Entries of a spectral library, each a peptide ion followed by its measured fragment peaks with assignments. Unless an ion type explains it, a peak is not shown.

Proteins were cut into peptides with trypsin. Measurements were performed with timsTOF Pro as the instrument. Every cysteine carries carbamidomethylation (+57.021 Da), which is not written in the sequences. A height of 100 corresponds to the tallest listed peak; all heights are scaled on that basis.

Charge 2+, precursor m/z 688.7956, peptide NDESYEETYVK
(1262.539 11) y_10
(1147.511 57) y_9
(1129.493 8) y_9-H2O
(1018.474 100) y_8
(931.441 47) y_7
(768.374 71) y_6
(679.786 12) p-H2O++
(639.334 33) y_5
(621.326 19) y_5-H2O
(510.292 31) y_4
(429.127 7) b_4-NH3
(428.138 10) b_4-H2O
(422.155 10) internal YEE
(409.241 8) y_3
(364.186 7) internal TYV
(359.116 22) b_3
Certainty: 99%

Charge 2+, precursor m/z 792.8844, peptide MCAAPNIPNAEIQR
(1584.751 18) p
(1293.683 12) y_12
(1222.648 15) y_11
(1151.612 100) y_10
(1054.566 5) y_9
(1037.540 1) y_9-NH3
(940.521 6) y_8
(827.434 76) y_7
(810.401 2) y_7-NH3
(758.331 15) b_7
(741.301 4) b_7-NH3
(740.328 2) b_7-H2O
(730.377 3) y_6
(730.335 3) a_7
(727.358 1) y_13++
(645.246 3) b_6
(628.224 2) b_6-NH3
(616.338 2) y_5
(611.825 5) y_11++
(567.311 1) y_10-H2O++
(545.297 4) y_4
(434.149 20) b_4
(416.255 1) y_3
(406.156 5) a_4
(363.114 24) b_3
(354.178 2) internal AAPN
(325.185 4) internal PNI
(292.076 5) b_2
Certainty: 99%

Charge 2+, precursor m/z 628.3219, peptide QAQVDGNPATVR
(1127.575 14) y_11
(1056.539 46) y_10
(1039.512 7) y_10-NH3
(928.479 61) y_9
(829.412 100) y_8
(812.383 4) y_8-NH3
(714.385 71) y_7
(657.367 36) y_6
(640.343 8) y_6-NH3
(543.322 65) y_5
(526.296 5) y_5-NH3
(519.767 11) y_10-H2O++
(328.157 9) b_3
(311.132 11) b_3-NH3
(274.185 9) y_2
Certainty: 99%